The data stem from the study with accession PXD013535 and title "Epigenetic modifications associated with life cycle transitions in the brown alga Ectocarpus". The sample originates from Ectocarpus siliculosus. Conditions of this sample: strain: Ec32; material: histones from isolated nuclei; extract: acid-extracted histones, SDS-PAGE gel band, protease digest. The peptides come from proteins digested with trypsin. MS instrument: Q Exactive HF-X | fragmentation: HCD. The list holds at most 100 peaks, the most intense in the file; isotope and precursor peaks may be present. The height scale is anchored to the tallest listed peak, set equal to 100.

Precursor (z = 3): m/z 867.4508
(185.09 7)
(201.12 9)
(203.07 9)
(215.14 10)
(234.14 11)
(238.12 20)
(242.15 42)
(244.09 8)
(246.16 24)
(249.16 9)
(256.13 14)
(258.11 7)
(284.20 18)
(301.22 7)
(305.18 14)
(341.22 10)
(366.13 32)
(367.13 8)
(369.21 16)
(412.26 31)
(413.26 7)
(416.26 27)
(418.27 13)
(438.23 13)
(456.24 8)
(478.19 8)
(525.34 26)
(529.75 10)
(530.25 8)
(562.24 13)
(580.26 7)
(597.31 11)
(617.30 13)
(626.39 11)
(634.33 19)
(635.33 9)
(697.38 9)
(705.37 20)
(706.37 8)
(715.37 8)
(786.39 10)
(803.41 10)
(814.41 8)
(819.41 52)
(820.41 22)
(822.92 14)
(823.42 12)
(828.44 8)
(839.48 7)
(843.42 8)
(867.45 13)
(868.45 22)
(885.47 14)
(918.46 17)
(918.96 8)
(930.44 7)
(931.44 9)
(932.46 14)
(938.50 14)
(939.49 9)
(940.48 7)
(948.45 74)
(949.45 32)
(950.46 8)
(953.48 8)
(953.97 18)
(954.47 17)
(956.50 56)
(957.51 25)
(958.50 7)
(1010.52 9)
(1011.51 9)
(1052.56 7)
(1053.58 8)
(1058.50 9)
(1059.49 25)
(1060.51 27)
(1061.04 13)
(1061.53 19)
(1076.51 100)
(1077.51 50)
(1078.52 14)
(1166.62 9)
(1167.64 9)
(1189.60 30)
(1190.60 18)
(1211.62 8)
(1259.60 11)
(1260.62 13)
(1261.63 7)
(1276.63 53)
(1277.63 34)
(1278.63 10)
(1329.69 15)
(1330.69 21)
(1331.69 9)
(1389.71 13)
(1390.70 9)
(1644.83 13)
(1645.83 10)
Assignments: 246.16 = y_2, 416.26 = y_4, 634.33 = y_5, 705.37 = y_6, 819.41 = y_7, 948.45 = y_8, 1076.51 = y_9, 1189.60 = y_10, 1276.63 = y_11, 1389.71 = y_12, 1644.83 = y_15, 822.92 = y_15 2+, 284.20 = b_3, 412.26 = b_4, 525.34 = b_5, 626.39 = b_6, 828.44 = b_8, 885.47 = b_9, 956.50 = b_10, 1211.62 = b_13, 617.30 = y_5-NH3, 930.44 = y_8-H2O, 1058.50 = y_9-H2O, 1059.49 = y_9-NH3, 529.75 = y_9-H2O 2+, 1259.60 = y_11-NH3, 814.41 = y_15-NH3 2+, 938.50 = b_10-H2O, 867.45 = parent 3+, 185.09 = int. PS, 201.12 = int. LS, 203.07 = int. SD, 215.14 = int. IT, 238.12 = int. APS-H2O, 242.15 = int. LQ, 244.09 = int. EN, 256.13 = int. APS, 258.11 = int. QE, 341.22 = int. VLQ, 369.21 = int. PSAL, 456.24 = int. PSALS, 413.26 = b_4 M+1, 530.25 = y_9-H2O 2+ M+1, 635.33 = y_5 M+1, 706.37 = y_6 M+1, 820.41 = y_7 M+1, 823.42 = y_15 2+ M+1, 949.45 = y_8 M+1, 950.46 = y_8 M+2, 957.51 = b_10 M+1, 958.50 = b_10 M+2, 1077.51 = y_9 M+1, 1078.52 = y_9 M+2, 1190.60 = y_10 M+1, 1277.63 = y_11 M+1, 1278.63 = y_11 M+2, 1390.70 = y_12 M+1, 1645.83 = y_15 M+1
Best match: AVLQITSDGAPSALSIQENAW[+31.9898]GLAR
Chance of being right: 90%
Mass error: +2.5 ppm
Matched intensity: 70%
Cleavages seen: 17 of 24
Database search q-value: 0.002
Protein match: Fructose-bisphosphate aldolase (FBA1, D7FNZ9)
Residues: 184-208
Organism: Ectocarpus siliculosus